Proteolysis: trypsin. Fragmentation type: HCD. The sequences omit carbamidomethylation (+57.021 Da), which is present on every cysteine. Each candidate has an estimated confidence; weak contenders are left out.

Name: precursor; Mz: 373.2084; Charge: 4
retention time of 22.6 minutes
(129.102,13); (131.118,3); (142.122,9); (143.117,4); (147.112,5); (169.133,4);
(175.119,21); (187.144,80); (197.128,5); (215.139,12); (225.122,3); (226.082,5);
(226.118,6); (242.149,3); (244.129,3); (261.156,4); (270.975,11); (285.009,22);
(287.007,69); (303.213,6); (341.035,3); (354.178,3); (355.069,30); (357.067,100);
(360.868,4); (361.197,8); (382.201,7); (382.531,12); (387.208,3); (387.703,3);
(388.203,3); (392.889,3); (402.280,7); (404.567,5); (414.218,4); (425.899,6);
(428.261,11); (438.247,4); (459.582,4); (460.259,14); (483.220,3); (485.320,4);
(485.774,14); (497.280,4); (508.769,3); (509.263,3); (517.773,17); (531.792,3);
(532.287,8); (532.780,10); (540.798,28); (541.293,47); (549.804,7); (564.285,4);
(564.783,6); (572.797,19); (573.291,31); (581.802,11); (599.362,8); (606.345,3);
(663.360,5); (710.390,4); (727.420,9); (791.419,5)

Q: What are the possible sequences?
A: ITLQDKQNM(ox)VKR
Conf.: very high

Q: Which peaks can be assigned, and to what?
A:
175.12: y1
187.14: a2
197.13: b2-H2O
215.14: b2
303.21: y2
387.70: y6-NH3++
388.20: y9+++
402.28: y3
425.90: y10+++
428.26: y7-CH4SO++
459.58: y11+++
460.26: y7++
485.32: y4-CH4SO
485.77: y8-CH4SO++
508.77: y8-H2O++
509.26: y8-NH3++
517.77: y8++
532.29: y4-NH3
549.80: y9-CH4SO++
572.80: y9-H2O++
573.29: y9-NH3++
581.80: y9++
599.36: y5-CH4SO
663.36: y5
727.42: y6-CH4SO
791.42: y6